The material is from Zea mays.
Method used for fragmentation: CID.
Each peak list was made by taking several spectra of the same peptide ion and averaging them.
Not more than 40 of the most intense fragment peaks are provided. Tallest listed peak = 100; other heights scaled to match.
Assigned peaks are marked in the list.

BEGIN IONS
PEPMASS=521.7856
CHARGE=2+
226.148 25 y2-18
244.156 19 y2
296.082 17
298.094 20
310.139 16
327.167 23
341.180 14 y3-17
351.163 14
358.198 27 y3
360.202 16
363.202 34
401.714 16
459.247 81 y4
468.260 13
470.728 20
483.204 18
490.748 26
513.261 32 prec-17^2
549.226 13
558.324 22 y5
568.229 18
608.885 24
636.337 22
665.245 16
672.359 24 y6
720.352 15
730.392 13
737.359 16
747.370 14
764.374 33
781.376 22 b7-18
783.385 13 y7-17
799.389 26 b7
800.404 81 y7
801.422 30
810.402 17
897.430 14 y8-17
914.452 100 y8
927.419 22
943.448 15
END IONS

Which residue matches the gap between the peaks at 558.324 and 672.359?
Spacing 114.035 -> asparagine (N), residue mass 114.043.

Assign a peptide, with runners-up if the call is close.
KNQNVTNPK
Conf.: near certain